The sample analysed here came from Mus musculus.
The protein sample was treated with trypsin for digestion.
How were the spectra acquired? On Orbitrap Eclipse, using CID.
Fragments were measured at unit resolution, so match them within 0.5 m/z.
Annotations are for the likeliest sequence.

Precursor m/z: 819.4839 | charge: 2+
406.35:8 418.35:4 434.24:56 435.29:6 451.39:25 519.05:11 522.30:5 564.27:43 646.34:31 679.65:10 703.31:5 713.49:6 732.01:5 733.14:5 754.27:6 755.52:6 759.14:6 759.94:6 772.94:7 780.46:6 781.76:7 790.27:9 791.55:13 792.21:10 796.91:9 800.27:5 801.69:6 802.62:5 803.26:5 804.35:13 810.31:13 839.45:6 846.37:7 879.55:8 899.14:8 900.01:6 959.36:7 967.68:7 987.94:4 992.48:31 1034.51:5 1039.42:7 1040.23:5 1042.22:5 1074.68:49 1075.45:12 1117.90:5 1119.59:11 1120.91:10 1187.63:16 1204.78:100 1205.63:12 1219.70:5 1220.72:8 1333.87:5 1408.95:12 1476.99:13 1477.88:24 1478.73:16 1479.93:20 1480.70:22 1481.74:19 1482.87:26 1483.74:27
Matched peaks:
mz,ion
1204.78,y8
434.24,b1
1074.68,b7
564.27,y2
992.48,y6
646.34,b3
451.39,y1
1187.63,b8
810.31,precursor-H2O 2+
1205.63,y8 isotope
679.65,y3
406.35,a1
879.55,y5
959.36,b6
846.37,b5
435.29,b1 isotope
Best match: (+304.21)-EPDLSLDIK(+304.21)
Chance of being right: 0.99
Modified residues: a TMTpro tag on the N-terminus and a TMTpro tag on K9 | Precursor error: -0.0 ppm | Intensity explained: 49% | Bonds covered: 7 of 8 | Taxon: Mus musculus | Measured neutral mass: 1636.953 Da